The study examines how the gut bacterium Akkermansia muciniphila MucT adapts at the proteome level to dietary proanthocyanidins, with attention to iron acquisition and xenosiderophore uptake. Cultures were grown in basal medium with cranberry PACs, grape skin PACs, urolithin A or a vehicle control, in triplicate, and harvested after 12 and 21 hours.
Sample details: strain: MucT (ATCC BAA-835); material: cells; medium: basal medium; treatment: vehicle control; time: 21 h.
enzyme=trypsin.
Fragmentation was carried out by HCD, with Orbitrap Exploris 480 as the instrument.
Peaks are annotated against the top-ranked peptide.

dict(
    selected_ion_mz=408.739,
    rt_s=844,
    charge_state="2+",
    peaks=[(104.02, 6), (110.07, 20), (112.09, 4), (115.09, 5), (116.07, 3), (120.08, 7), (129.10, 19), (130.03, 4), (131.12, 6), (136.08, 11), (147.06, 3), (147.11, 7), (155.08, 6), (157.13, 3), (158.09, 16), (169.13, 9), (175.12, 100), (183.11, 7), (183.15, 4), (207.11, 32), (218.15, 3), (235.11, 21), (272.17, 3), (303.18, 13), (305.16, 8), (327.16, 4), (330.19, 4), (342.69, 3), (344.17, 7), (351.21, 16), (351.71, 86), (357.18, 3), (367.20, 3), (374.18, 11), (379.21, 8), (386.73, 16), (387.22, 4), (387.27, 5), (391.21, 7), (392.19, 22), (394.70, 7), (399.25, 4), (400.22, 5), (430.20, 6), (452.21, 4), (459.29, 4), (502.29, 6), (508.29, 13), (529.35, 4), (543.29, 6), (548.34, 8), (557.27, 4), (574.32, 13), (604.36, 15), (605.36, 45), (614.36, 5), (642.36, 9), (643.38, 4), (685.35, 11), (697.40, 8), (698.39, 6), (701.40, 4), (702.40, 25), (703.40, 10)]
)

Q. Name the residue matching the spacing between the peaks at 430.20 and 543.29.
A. The gap is 113.09, which matches leucine or isoleucine (L/I), residue mass 113.08.

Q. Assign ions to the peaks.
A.
ion	m/z
y1	175.12
y3	387.27
y4	502.29
b4	430.20
b5	543.29
b6	642.36
y1-NH3	158.09
y6-H2O	697.40
y6-NH3	698.39
a6	614.36
immonium R-NH3	112.09

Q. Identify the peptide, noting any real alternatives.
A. TGRDIVR
P(correct): 90%

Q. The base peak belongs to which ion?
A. The ion at m/z 175.12 is y1, corresponding to the last residue (R), charge 1+.